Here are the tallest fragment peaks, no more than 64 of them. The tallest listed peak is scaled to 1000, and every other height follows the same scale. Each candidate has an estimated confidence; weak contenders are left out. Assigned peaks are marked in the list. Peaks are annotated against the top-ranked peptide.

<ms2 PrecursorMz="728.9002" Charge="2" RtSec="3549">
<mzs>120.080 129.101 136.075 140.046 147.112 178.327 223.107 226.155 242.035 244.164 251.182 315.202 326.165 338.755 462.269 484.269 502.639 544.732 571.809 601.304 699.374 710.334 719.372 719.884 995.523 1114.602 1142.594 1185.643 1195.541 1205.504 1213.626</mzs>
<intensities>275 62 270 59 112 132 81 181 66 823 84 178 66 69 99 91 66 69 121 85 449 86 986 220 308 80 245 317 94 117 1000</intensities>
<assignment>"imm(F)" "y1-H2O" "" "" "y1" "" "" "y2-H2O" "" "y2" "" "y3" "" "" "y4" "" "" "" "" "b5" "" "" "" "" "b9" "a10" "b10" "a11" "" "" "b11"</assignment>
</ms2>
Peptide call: RPFEAPPSLFAPK
How sure: very likely, 90%
Modifications: none; Molecular formula: C70H105N17O17; Mass error: -1.1 ppm; Backbone bonds with an ion: 5 of 12; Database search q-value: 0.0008

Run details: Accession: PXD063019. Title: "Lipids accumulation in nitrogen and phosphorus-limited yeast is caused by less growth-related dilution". Species listed for the study: Yarrowia lipolytica and Rhodotorula toruloides. Conditions of this sample: strain: IFO0880; material: cells; method: label-free data-dependent acquisition, Orbitrap Fusion Lumos. Enzymatic digestion was performed using trypsin. Ion dissociation was performed by HCD.